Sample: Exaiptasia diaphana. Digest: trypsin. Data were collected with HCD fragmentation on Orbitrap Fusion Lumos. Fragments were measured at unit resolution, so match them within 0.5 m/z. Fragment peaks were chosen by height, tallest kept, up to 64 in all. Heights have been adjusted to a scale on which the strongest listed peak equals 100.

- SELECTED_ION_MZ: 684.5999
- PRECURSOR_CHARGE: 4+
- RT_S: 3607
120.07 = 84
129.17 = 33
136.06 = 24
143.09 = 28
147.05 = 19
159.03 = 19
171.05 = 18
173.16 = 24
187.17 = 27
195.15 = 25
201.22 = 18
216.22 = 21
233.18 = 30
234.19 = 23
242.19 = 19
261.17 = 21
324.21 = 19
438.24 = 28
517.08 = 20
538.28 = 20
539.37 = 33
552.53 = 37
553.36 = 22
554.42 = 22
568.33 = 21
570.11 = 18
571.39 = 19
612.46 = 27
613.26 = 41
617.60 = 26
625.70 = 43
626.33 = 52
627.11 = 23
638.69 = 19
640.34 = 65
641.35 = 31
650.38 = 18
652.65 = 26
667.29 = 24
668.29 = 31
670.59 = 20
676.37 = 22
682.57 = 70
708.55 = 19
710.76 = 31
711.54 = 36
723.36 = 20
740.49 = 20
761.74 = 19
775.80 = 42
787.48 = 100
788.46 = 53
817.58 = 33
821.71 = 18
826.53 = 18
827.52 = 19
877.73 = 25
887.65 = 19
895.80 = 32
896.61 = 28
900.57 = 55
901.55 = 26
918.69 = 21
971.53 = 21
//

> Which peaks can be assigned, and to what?
* 147.05 = y1 +K
* 234.19 = y2 +S
* 539.37 = y5 +TGF
* 640.34 = y6 +T
* 787.48 = y7 +F
* 900.57 = y8 +L
* 971.53 = y9 +A
* 195.15 = b2 +GH
* 324.21 = b3 +E
* 517.08 = b10^2
* 552.53 = b11^2 +A
* 682.57 = b13^2 +FL
* 710.76 = b14^2 +G
* 775.80 = b15^2 +E
* 918.69 = b18^2 +TNA
* 129.17 = y1-H2O
* 216.22 = y2-H2O
* 438.24 = b5 or y4
* 120.07 = imm F
* 641.35 = y6 iso1
* 788.46 = y7 iso1
* 901.55 = y8 iso1

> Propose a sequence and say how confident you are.
GHEGGKPQQIAFLGETNALFTTGFSK (0.99)

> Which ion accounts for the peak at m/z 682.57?
The peak at m/z 682.57 comes from b13^2, that is, the first 13 residues (GHEGGKPQQIAFL), charge 2+.

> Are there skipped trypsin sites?
No site was missed.